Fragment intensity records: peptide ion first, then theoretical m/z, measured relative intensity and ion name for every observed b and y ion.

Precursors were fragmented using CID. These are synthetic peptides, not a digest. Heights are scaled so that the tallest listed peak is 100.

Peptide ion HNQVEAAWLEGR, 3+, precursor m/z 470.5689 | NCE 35
    175.119 = 2 (y1)
    232.140 = 20 (y2)
    237.637 = 4 (y4++)
    240.122 = 2 (b4++)
    304.643 = 6 (b5++)
    330.677 = 35 (y5++)
    340.162 = 22 (b6++)
    361.183 = 58 (y3)
    366.195 = 9 (y6++)
    375.680 = 57 (b7++)
    380.168 = 2 (b3)
    401.714 = 6 (y7++)
    474.267 = 5 (y4)
    479.236 = 5 (b4)
    525.262 = 100 (b9++)
    589.783 = 28 (b10++)
    608.279 = 11 (b5)
    618.294 = 3 (b11++)
    660.346 = 48 (y5)
    679.316 = 21 (b6)
    731.383 = 5 (y6)
    750.353 = 56 (b7)
    802.421 = 3 (y7)
    936.432 = 10 (b8)

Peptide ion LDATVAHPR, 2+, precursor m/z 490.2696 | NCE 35
    175.119 = 8 (y1)
    229.118 = 16 (b2)
    240.638 = 1 (y4++)
    272.172 = 44 (y2)
    290.172 = 9 (y5++)
    300.155 = 9 (b3)
    340.696 = 11 (y6++)
    376.214 = 100 (y7++)
    401.203 = 10 (b4)
    409.231 = 45 (y3)
    433.728 = 28 (y8++)
    480.268 = 63 (y4)
    500.271 = 4 (b5)
    571.309 = 5 (b6)
    579.336 = 49 (y5)
    680.384 = 32 (y6)
    708.367 = 30 (b7)
    751.421 = 20 (y7)
    805.420 = 2 (b8)
    866.448 = 5 (y8)

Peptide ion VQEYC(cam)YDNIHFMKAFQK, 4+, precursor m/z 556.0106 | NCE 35
    228.134 = 34 (b2)
    247.142 = 5 (y4++)
    275.171 = 2 (y2)
    357.177 = 11 (b3)
    383.879 = 2 (y9+++)
    422.240 = 5 (y3)
    450.244 = 7 (y7++)
    460.236 = 9 (y11+++)
    493.277 = 7 (y4)
    514.591 = 16 (y12+++)
    518.773 = 30 (y8++)
    520.240 = 14 (b4)
    567.934 = 32 (y13+++)
    575.315 = 11 (y9++)
    621.372 = 2 (y5)
    622.289 = 57 (y14+++)
    632.337 = 45 (y10++)
    661.777 = 2 (b10++)
    665.303 = 100 (y15+++)
    680.271 = 14 (b5)
    689.850 = 73 (y11++)
    692.310 = 2 (b16+++)
    707.989 = 30 (y16+++)
    771.382 = 89 (y12++)
    843.334 = 5 (b6)
    851.397 = 30 (y13++)
    932.929 = 5 (y14++)